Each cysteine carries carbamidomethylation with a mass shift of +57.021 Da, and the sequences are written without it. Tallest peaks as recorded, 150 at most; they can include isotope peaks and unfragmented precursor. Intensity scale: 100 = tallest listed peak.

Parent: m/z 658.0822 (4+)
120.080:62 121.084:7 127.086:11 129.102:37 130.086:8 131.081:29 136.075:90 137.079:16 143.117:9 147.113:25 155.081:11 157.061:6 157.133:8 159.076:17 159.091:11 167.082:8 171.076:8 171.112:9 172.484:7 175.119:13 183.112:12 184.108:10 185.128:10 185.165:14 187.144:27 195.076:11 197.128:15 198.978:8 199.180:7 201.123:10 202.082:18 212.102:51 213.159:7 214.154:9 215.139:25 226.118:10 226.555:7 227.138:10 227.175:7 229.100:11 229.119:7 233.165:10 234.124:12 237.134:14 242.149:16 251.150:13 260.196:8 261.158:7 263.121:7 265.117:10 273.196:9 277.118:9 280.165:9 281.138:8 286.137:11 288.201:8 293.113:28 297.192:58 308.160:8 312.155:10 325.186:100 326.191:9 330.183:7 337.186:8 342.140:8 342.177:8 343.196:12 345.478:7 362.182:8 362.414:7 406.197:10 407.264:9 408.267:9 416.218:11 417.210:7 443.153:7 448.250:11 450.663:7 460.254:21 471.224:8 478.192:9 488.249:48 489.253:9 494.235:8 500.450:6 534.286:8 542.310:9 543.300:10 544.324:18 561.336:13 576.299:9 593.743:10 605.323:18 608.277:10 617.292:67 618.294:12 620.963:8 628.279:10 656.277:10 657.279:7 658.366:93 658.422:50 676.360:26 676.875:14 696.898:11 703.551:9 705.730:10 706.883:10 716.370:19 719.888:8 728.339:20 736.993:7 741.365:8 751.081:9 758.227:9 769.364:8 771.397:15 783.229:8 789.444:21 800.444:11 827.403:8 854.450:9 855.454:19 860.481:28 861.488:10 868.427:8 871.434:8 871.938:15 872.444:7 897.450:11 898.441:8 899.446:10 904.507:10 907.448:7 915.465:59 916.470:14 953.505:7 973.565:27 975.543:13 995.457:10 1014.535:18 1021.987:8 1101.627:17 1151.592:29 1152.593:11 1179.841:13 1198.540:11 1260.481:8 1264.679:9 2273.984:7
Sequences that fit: {"[Delta:H(2)C(2)]-QGLYELSASNFELHVAQGDHFIK": 0.90}
Modifications: an acetaldehyde adduct on the N-terminus
Mass error: +0.9 ppm
Intensity explained: 50%
Bonds covered: 15 of 22
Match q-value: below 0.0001
Species: Homo sapiens
Neutral mass: 2628.300 Da
Residues the ladder does not order: L6-A8, S9-E12, A16-Q17, G18-D19
Interpreted peaks: y1 +K at 147.11, y2 +I at 260.20, y3 +F at 407.26, y4 +H at 544.32, y6 +GD at 716.37, y8 +AQ at 915.47, y9 +V at 1014.54, y10 +H at 1151.59, y10(2+) at 576.30, y11 +L at 1264.68, y15(2+) at 871.43, b1 +[Delta:H(2)C(2)]-Q at 155.08, b2 +G at 212.10, b3 +L at 325.19, b4 +Y at 488.25, b5 +E at 617.29, y1-18 at 129.10, y1-17 at 130.09, y7-17 at 827.40, y8-18 at 897.45, y8-17 at 898.44, b2-17 at 195.08, b3-17 at 308.16, b4-17 at 471.22, a1 at 127.09, a2 at 184.11, a3 at 297.19, a4 at 460.25, internal SA-28 at 131.08, internal GL-28 at 143.12, internal SA at 159.08, internal GL at 171.11, internal LS-18 at 183.11, internal LS at 201.12, internal SN at 202.08, internal FI-28 at 233.17, internal HV at 237.13, internal LH at 251.15, internal FI at 261.16, internal YE-28 at 265.12, internal FE at 277.12, internal YE at 293.11, internal LYE at 406.20, internal SNFE at 478.19, imm. F at 120.08, imm. Y at 136.08, imm. F M+1 at 121.08, imm. Y M+1 at 137.08, b3 M+1 at 326.19, b4 M+1 at 489.25, b5 M+1 at 618.29, y15(2+) M+1 at 871.94, y15(2+) M+2 at 872.44, y8 M+1 at 916.47, y10 M+1 at 1152.59

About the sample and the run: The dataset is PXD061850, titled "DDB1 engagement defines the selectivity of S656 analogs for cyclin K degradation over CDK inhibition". Derived from Homo sapiens. The sample: strain: OCI-AML5; material: cells. The digest was prepared with trypsin. Note that the data were acquired on Q Exactive HF with HCD fragmentation.